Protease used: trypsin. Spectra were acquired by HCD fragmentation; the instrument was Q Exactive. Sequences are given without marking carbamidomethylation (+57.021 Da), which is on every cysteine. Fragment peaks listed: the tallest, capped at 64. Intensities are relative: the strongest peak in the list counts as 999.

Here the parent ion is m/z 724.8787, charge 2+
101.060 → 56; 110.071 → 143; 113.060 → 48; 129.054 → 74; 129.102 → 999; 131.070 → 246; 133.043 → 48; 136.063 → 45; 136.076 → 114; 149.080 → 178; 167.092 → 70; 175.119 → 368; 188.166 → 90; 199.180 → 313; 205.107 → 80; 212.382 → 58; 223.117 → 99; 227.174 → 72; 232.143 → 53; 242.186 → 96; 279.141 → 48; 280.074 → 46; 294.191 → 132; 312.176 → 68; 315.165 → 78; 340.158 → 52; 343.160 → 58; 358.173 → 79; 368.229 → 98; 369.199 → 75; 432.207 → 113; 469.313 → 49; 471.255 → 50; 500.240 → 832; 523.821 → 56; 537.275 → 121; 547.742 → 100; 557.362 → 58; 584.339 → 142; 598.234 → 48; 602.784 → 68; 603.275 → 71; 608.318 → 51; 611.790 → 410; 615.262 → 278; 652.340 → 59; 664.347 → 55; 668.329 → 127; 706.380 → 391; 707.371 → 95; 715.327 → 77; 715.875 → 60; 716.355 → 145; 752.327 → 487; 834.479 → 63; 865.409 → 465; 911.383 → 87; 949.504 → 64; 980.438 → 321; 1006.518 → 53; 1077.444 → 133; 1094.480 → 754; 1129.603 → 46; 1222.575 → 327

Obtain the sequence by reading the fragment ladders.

The precursor, m/z 724.8787 with charge state 2+, has neutral mass 1447.743 Da.

y ladder from the C-terminus, baseline water + proton = 19.018:
y1 175.119: +156.101 = R
y2 312.176: +137.057 = H
y4 500.240: +188.064 = tentatively G + M, or S + T, order unknown
y5 615.262: +115.022 = a gap consistent with D
y6 752.327: +137.065 = H
y7 865.409: +113.082 = L/I
y8 980.438: +115.029 = D
y9 1094.480: +114.042 = N
y10 1222.575: +128.095 = K
The whole peptide (MH+) lies 226.18 above the last y ion, matching a gap consistent with L/I + L/I

With a proton (1.007) as the starting point, the b ladder from the N-terminus reads:
b2 227.174: +226.167 = a gap consistent with L/I + L/I
b4 469.313: +242.139 = tentatively E + L/I, or K + N, order unknown
b5 584.339: +115.026 = D
b7 834.479: +250.140 = tentatively H + L/I, order unknown
b8 949.504: +115.025 = a gap consistent with D
b9 1006.518: +57.014 = G
Between the last b ion and the whole peptide (MH+ - H2O): 424.22 = residues left unassigned

From b 1006.518, y 312.176 and the neutral mass: 131.06 = M

These steps get as far as <gap 226.167>KNDLH<gap 115.025>GMHR, leaving the gaps open. Any L could be I.

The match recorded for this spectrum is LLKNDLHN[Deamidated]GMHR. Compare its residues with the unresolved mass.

226.167: LL, 226.168 by calculation
115.025: N[Deamidated], 115.027 by calculation
Total: 1447.735 Da calculated, 1447.743 Da from the precursor.

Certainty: near certain, 99%
Interpreted peaks:
* 110.07 = imm(H)
* 175.12 = y1+
* 199.18 = a2+
* 227.17 = b2+
* 242.19 = internal-LK
* 312.18 = y2+
* 343.16 = internal-NDL
* 358.17 = internal-KND
* 469.31 = b4+
* 471.26 = internal-LKND
* 500.24 = y4+
* 547.74 = y9++
* 584.34 = b5+
* 598.23 = y5-NH3+
* 602.78 = y10-H2O++
* 603.28 = y10-NH3++
* 611.79 = y10++
* 615.26 = y5+
* 668.33 = y11++
* 715.88 = prec-H2O++
* 716.36 = prec-NH3++
* 752.33 = y6+
* 834.48 = b7+
* 865.41 = y7+
* 949.50 = b8+
* 980.44 = y8+
* 1006.52 = b9+
* 1077.44 = y9-NH3+
* 1094.48 = y9+
* 1222.58 = y10+